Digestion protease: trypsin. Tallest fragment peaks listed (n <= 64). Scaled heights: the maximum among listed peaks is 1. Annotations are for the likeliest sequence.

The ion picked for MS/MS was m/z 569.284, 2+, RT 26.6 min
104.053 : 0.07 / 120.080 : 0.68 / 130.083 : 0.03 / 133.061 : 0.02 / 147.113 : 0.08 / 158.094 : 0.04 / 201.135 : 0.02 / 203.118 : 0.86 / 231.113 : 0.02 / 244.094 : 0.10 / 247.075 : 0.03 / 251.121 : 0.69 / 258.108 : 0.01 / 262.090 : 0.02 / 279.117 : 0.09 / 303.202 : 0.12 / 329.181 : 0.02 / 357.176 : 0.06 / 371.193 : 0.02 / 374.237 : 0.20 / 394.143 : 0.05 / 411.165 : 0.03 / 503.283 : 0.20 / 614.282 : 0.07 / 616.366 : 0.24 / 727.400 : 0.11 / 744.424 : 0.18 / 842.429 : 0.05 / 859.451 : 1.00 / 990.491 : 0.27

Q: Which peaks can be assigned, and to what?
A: M immonium (104.053), F immonium (120.080), y1 (147.113), int(DQ) (244.094), int(MD) (247.075), a2 (251.121), int(EAG) (258.108), b2 (279.117), y3 (303.202), int(DQI) (357.176), int(QIE) (371.193), y4 (374.237), b3 (394.143), y5 (503.283), y6 (616.366), y7-NH3 (727.400), y7 (744.424), y8-NH3 (842.429), y8 (859.451), y9 (990.491)

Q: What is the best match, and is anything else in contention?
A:
- FMDQIEAGVK (99%)

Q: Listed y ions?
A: y1, y3, y4, y5, y6, y7, y8 and y9.

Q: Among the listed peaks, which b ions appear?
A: b2 and b3.

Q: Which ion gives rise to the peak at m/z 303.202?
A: Ion y3 is the peak at m/z 303.202: the last 3 residues (GVK), charge 1+.

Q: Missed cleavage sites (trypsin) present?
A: Missed cleavages: none.